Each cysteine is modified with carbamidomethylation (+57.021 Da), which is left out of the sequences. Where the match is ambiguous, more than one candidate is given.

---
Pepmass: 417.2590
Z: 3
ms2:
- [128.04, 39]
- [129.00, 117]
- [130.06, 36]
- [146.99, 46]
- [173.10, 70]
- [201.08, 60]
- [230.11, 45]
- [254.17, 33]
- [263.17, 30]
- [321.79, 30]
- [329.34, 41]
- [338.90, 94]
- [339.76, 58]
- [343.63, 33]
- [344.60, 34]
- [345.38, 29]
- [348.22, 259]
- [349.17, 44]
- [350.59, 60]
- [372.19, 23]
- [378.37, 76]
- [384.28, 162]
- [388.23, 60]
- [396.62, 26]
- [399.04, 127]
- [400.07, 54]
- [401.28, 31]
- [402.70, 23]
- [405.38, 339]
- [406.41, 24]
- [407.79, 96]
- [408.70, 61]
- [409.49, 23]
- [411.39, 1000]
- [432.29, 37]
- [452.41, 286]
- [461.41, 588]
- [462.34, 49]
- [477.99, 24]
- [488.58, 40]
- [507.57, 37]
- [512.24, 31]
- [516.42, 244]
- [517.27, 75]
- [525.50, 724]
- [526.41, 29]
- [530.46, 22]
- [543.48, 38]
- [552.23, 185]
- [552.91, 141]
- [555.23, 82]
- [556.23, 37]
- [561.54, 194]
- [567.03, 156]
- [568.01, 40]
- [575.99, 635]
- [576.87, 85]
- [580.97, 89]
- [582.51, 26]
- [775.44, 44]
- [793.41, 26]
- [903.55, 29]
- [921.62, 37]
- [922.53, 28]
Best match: VTKPELGHLKK
Certainty: very high, 99%
Modified residues: none
Chemical formula: C57H100N16O15
Calculated mass: 1248.7554 Da
Precursor mass error: -0.2 ppm
Matched intensity: 66%
Bonds covered: 7 of 10
Source protein: Large ribosomal subunit protein uL3c (CHLRE_48g761197v5, A8JE35)
Residues: 103-113
Protein's organism: Chlamydomonas reinhardtii
Residues whose order the peaks leave open: P4-E5, G7-H8, L9-K10
Fragment ions: y1-H2O = 129.00 | y1 = 146.99 | a2 = 173.10 | b2 = 201.08 | b3 = 329.34 | y6^2+ = 348.22 | y10^3+ = 384.28 | y3 = 388.23 | precursor-H2O^3+ = 411.39 | y8-H2O^2+ = 452.41 | y8^2+ = 461.41 | y9-H2O^2+ = 516.42 | y9^2+ or y4 = 525.50 | b10^2+ = 552.23 | b5 = 555.23 | b5 iso1 = 556.23 | y10-H2O^2+ = 567.03 | y10^2+ = 575.99 | y5 = 582.51 | y8 = 921.62 | y8 iso1 = 922.53

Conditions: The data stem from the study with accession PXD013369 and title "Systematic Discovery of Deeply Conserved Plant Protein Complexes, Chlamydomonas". Species: Chlamydomonas reinhardtii. Sample conditions: run type: fraction series; strain: UTEX 2337 (cell wall-less); material: whole cells; extract: nuclear extract (CelLytic PN kit); method: size exclusion fractionation (BioSep-SEC-s4000), Orbitrap Fusion; fraction: 14. The peptides result from digestion with trypsin. Expect fragment mass errors of up to 0.5 m/z.